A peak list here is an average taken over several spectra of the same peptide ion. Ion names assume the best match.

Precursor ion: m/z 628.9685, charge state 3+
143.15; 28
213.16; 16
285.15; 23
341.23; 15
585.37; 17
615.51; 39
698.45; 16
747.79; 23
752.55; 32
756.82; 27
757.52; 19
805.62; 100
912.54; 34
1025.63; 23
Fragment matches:
m/z 615.51: y5
m/z 752.55: y6 +H
m/z 912.54: y7 +C[Carbamidomethyl]
m/z 1025.63: y8 +I
m/z 756.82: y12++
m/z 805.62: y13++ +P
Candidate sequences:
- TSSPEQTEIC[Carbamidomethyl]HAIFHK, 0.90
Modifications: carbamidomethylation on C10
Formula: C81H125N23O27S
Calculated monoisotopic mass: 1883.8836 Da
Backbone bonds with an ion: 6 of 15

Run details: This sample is of Zea mays origin. The fragments were produced by HCD. Low-resolution MS/MS; allow 0.5 m/z on fragment masses.